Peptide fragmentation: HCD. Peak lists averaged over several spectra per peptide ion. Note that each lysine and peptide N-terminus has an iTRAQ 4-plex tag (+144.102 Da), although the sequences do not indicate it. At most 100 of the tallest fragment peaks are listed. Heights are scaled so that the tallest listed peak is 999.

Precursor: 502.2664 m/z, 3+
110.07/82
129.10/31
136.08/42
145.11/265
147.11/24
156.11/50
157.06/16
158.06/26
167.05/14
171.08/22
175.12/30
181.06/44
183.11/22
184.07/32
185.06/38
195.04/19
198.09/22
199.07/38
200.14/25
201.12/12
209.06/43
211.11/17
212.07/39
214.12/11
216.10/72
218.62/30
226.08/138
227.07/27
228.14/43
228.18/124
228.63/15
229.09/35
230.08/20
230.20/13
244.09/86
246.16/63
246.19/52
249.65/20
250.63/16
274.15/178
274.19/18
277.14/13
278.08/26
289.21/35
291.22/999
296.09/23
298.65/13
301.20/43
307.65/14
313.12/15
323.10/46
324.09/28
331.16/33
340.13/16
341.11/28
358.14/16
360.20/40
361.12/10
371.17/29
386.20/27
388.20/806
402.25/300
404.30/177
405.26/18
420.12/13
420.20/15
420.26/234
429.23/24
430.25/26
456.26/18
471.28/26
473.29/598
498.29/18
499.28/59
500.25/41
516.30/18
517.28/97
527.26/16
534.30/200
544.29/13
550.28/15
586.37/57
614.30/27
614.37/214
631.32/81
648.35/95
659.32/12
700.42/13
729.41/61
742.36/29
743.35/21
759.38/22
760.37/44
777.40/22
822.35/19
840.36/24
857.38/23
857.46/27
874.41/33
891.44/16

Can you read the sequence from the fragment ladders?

Since the precursor at m/z 502.2664 has charge 3+, its neutral mass is 1503.777 Da.

The y ions, taken from the C-terminus, build up from water plus a proton (19.018):
y1 291.22: +272.20 = K(+144.10)
y2 420.26: +129.04 = E
y3 534.30: +114.04 = N
y4 648.35: +114.05 = N
y5 777.40: +129.05 = E
y6 891.44: +114.04 = N
Beyond the last y ion, up to the whole peptide (MH+): 613.34 = an unread stretch

b-ion series, N-terminus onward, starting at 1.007 (a proton):
b1 274.15: +273.14 = E with the terminal +144.10
b2 388.20: +114.05 = N
b4 614.37: +226.17 = possibly L/I + L/I
b6 857.46: +243.09 = possibly D + Q, or E + N, or G + W (order not shown)

Sequence with mass gaps: EN<226.17>NENNEK.

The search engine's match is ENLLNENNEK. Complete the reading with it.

- LL: calculated 226.168, observed 226.17
Its calculated mass is 1503.777 Da, and the precursor gives 1503.777.

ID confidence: near certain
Interpreted peaks: 145.11 intact tag | 200.14 internal NL-CO | 216.10 internal NE-CO | 226.08 internal NE-H2O | 228.14 internal NL | 229.09 internal NN | 244.09 internal NE | 246.16 a1 | 274.15 b1 | 274.19 y1-NH3 | 291.22 y1 | 340.13 internal NEN-H2O | 358.14 internal NEN | 360.20 a2 | 371.17 b2-NH3 | 388.20 b2 | 402.25 y2-H2O | 420.26 y2 | 473.29 a3 | 516.30 y3-H2O | 517.28 y3-NH3 | 534.30 y3 | 586.37 a4 | 614.37 b4 | 631.32 y4-NH3 | 648.35 y4 | 759.38 y5-H2O | 760.37 y5-NH3 | 777.40 y5 | 857.46 b6 | 874.41 y6-NH3 | 891.44 y6